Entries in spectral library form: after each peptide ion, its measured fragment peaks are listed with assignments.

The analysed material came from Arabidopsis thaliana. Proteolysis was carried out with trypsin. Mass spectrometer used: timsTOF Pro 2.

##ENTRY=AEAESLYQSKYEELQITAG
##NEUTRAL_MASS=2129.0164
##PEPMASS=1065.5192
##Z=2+
# Peak m/z  height  label
227.8210  14.8
361.2060  16.3  y4
401.1730  16.6  b4
412.2250  17.2
428.2140  13.9
470.2160  14.6
482.2270  13.3
488.2030  14.0  b5
489.1990  15.8
500.2320  20.2  int(EELQ)
517.9410  18.1
535.2400  15.8  int(YEEL)
550.2510  22.9  int(KYEE)
554.2500  15.7
585.3200  12.5  y6-NH3
602.3520  24.7  y6
622.3030  27.4
641.2760  11.7
654.3230  15.7
659.3080  17.8
660.2420  14.8
676.3700  13.0
680.2600  14.3
715.2760  20.6
729.3100  19.7
736.3020  15.2
747.3270  14.8
765.3550  15.8
765.8420  14.9
799.8850  17.3
813.8920  14.5
821.3850  13.7  b14 2+
821.8900  20.3  b14 2+ iso1
822.3600  19.6
838.3650  12.0
860.4140  12.6
861.3880  13.4
870.4330  13.4
871.9010  21.7
876.4050  38.5  b15-H2O 2+
877.0860  22.1
900.8020  17.3
933.4210  16.9
961.4260  19.4  b9-H2O
971.4510  15.2
983.9770  52.7  b17-NH3 2+
992.4660  28.5  b17 2+
992.9820  18.1
1013.5100  12.5
1018.9840  15.4  b18-H2O 2+
1027.4930  12.5
1049.9530  22.1
1056.9780  16.6
1119.5620  14.0
1134.5780  19.6  y10-NH3
1169.5680  14.6
1238.6370  13.1  y11
1311.5790  12.8
1369.6670  19.9
1528.6810  17.0  b13
1529.7430  15.5  y13
1769.8311  82.8  b15
1882.9060  100.0  b16
2128.9209  65.5
Match confidence: very high